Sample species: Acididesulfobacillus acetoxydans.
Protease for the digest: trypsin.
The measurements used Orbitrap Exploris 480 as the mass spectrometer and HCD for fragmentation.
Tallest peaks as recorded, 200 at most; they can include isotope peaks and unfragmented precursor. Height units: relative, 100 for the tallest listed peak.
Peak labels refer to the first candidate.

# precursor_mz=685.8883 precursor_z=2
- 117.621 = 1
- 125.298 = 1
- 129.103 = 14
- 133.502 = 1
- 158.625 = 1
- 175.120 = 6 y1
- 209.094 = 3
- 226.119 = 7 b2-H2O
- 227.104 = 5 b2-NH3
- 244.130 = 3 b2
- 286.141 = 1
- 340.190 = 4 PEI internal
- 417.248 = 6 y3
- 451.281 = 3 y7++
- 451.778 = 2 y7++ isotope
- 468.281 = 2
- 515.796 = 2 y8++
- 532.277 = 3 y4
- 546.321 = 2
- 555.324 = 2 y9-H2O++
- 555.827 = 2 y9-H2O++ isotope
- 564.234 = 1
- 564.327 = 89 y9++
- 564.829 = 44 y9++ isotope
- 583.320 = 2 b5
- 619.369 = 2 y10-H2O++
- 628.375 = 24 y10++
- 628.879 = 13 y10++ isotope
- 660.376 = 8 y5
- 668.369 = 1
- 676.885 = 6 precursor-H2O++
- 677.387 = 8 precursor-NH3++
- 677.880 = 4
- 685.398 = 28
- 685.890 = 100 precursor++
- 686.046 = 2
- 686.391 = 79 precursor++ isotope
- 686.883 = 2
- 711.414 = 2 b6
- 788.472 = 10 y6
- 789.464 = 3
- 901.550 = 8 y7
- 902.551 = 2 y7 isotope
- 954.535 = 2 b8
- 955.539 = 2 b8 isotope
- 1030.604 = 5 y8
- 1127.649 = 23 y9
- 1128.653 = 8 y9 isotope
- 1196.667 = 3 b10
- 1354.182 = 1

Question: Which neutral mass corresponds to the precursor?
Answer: Computed: 1369.762 Da. Method: (m/z − 1.00728) × 2.

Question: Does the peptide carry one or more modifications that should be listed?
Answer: No, there is none to report.

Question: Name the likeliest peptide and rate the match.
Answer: {"DKPEIKKDLER": "near certain, 99%"}

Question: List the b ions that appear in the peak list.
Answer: b2, b5, b6, b8 and b10.

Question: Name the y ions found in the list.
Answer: y1, y3, y4, y5, y6, y7, y8, y9 and y10.

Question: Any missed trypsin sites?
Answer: missed=2; after K6 and K7.